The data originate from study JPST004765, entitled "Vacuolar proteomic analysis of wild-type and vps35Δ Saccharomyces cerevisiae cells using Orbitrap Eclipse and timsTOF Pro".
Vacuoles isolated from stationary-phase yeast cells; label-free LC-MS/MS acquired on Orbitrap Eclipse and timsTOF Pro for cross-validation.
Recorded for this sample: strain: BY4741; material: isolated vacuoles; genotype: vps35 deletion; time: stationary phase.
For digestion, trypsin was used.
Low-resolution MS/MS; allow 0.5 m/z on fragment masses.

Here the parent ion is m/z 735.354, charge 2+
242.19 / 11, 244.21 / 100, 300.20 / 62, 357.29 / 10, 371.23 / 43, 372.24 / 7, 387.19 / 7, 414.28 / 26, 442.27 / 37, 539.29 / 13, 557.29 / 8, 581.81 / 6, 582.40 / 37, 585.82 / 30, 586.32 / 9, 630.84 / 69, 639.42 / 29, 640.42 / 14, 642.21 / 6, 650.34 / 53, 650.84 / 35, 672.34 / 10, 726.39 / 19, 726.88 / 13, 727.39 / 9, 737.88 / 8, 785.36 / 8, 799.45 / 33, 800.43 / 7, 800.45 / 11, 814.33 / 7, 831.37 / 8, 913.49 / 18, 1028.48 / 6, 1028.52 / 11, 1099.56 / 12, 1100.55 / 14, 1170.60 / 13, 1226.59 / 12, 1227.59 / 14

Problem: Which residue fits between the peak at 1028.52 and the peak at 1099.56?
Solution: The spacing of 71.04 matches alanine (A), whose residue mass is 71.04.

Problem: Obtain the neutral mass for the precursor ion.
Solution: It comes to 1468.693 Da, via (m/z − 1.00728) × 2.

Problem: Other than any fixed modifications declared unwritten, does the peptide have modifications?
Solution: Yes. What should be reported: carbamidomethylation on C8.

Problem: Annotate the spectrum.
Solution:
y2 +PK	244.21
y3 +I	357.29
y5 +PQ	582.40
y6 +G	639.42
y7 +C[Carbamidomethyl]	799.45
y8 +N	913.49
y9 +D	1028.52
y10 +A	1099.56
y11 +A	1170.60
y11++	585.82
y12++ +E	650.34
b3 +GIE	300.20
b4 +A	371.23
b5 +A	442.27
b6 +D	557.29
b8 +NC[Carbamidomethyl]	831.37
b12	1226.59
b6-H2O	539.29
b8-NH3	814.33
a5	414.28
p-H2O++	726.39
b4 isotope	372.24
y6 isotope	640.42
y7 isotope	800.43

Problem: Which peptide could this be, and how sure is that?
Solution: GIEAADNC[Carbamidomethyl]GPQIPK
Est. probability: 99%
Other candidates: none

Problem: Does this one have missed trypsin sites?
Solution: There are none.

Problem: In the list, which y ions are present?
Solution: y2, y3, y5, y6, y7, y8, y9, y10, y11 and y12.

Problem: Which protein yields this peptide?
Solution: Vacuolar protein sorting-associated protein 30 (VPS30, Q02948), residues 46 to 59.